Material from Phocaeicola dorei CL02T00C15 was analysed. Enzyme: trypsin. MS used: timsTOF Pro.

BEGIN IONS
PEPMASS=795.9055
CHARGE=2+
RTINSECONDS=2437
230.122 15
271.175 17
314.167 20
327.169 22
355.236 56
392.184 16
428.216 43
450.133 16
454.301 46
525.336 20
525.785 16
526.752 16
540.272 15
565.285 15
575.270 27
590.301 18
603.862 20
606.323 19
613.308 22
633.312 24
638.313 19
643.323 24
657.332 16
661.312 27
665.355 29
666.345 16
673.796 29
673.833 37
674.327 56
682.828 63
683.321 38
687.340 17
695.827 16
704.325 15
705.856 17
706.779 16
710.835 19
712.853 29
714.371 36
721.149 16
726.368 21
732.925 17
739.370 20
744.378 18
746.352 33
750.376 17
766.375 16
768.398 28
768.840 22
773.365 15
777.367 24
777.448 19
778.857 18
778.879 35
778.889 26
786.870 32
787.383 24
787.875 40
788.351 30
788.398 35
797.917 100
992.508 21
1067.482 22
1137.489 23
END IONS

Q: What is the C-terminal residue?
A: Arginine (R).

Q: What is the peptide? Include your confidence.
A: LLQVADYNVAEAER (prob. 0.98)

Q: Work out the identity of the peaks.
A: 355.236 [b3+] | 454.301 [b4+] | 525.336 [b5+] | 575.270 [y5+] | 657.332 [y6-NH3+] | 673.833 [y12-H2O++] | 682.828 [y12++] | 739.370 [y13++] | 787.383 [precursor-NH3++] | 788.398 [y7+]

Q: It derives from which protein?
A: ATP-dependent Clp protease ATP-binding subunit ClpX (clpX, A0A5C6KFE2), residues 167 to 180.